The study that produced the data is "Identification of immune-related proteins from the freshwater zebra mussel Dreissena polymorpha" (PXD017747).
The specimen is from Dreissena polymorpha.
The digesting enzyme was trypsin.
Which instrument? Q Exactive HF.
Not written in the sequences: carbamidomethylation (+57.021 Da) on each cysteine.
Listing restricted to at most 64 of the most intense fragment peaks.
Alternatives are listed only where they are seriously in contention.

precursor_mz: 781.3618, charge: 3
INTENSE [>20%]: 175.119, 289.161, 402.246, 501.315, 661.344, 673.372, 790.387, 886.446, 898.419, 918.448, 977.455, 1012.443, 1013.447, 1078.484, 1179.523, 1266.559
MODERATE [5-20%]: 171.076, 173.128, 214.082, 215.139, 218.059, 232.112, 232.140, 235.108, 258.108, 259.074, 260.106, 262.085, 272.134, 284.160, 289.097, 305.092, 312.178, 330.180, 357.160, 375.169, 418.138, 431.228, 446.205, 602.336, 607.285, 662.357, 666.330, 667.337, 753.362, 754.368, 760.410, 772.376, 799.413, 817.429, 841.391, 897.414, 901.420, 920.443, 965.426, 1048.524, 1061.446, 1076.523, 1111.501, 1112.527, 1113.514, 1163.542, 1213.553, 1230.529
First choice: KVCTLASGCVSTCQECVIGGR (0.99)
PTMs: only the fixed ones | Calculated mass: 2341.0647 Da | Intensity explained: 68% | Backbone bonds with an ion: 16 of 20 | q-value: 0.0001 | Source protein: Uncharacterized protein (DPMN_031324, A0A9D4RH80) | Location: 1399-1419 | Neutral mass: 2341.064 Da | Residues the ladder does not order: K1-L5
Peak labels: 175.119 -> y1+, 215.139 -> int. TL, 218.059 -> int. GC, 232.112 -> int. VC-CO, 232.140 -> y2+, 258.108 -> int. QE, 260.106 -> int. VC, 262.085 -> int. CT, 272.134 -> y3-NH3+, 289.097 -> int. CQ, 289.161 -> y3+, 305.092 -> int. SGC, 357.160 -> int. CTL-H2O, 375.169 -> int. CTL, 402.246 -> y4+, 418.138 -> int. CQE, 446.205 -> int. CTLA, 501.315 -> y5+, 602.336 -> b5+, 661.344 -> y6+, 673.372 -> b6+, 760.410 -> b7+, 772.376 -> y7-H2O+, 790.387 -> y7+, 799.413 -> b8-H2O+, 817.429 -> b8+, 901.420 -> y8-NH3+, 918.448 -> y8+, 977.455 -> b9+, 1048.524 -> a10+, 1061.446 -> y9-NH3+, 1076.523 -> b10+, 1078.484 -> y9+, 1179.523 -> y10+, 1266.559 -> y11+
Likely also present: FSLTVDGSSPEQHR [z=2] - 235.108 -> b2+, 312.178 -> y2+, 666.330 -> y5+, 753.362 -> y6+, 897.414 -> y8+, 1012.443 -> y9+